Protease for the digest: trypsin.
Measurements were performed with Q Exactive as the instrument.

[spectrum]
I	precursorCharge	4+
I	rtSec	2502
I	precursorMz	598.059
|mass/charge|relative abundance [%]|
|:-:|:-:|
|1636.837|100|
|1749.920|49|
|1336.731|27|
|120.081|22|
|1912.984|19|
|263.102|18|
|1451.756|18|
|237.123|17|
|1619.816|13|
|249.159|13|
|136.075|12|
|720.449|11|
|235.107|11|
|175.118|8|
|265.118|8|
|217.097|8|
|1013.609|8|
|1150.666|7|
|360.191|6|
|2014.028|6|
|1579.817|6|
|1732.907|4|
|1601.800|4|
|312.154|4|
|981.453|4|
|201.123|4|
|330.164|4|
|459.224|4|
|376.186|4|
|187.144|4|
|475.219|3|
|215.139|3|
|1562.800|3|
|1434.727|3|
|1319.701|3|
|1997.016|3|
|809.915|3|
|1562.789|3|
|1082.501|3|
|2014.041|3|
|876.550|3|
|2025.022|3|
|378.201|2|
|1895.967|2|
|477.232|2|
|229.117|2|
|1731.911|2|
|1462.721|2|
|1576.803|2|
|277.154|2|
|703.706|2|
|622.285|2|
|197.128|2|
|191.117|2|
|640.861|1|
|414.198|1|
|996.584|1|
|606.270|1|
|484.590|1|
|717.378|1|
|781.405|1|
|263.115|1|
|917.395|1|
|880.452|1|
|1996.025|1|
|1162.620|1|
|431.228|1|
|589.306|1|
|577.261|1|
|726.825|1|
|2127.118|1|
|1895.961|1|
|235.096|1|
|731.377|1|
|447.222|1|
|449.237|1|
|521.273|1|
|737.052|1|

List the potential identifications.
FDLTYIGQDGEHHRPVVIHR
How sure: 99%

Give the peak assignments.
y14 = 1636.84, y15 = 1749.92, y11 = 1336.73, immonium F = 120.08, y16 = 1912.98, b2 = 263.10, y12 = 1451.76, TY-CO internal = 237.12, y14-NH3 = 1619.82, YI-CO internal = 249.16, immonium Y = 136.08, y6 = 720.45, a2 = 235.11, y1 = 175.12, TY internal = 265.12, y8 = 1013.61, y9 = 1150.67, LTY-H2O internal = 360.19, y13 = 1579.82, y15-NH3 = 1732.91, DLT-H2O internal = 312.15, DL-CO internal = 201.12, DLT internal = 330.16, b4-H2O = 459.22, b3 = 376.19, LT-CO internal = 187.14, LT internal = 215.14, y12-NH3 = 1434.73, y11-NH3 = 1319.70, y17-NH3 = 1997.02, y14-H2O²⁺ = 809.92, y13-NH3 = 1562.79, y17 = 2014.04, y7 = 876.55, LTY internal = 378.20, b4 = 477.23, DL internal = 229.12, y15-H2O = 1731.91, YI internal = 277.15, b5-H2O = 622.29, PV internal = 197.13, IGQD internal = 414.20, y8-NH3 = 996.58, y12³⁺ = 484.59, y12-H2O²⁺ = 717.38, y13-H2O²⁺ = 781.41, y17-H2O = 1996.03, HHR internal = 431.23, y18 = 2127.12, y16-NH3 = 1895.96, a4 = 449.24

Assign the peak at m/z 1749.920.
Peak at m/z 1749.920, assigned y15: the last 15 residues (IGQDGEHHRPVVIHR), charge 1+.

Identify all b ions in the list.
b2, b3 and b4.

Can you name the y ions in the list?
y1, y6, y7, y8, y9, y11, y12, y13, y14, y15, y16, y17 and y18.

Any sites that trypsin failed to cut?
There are none.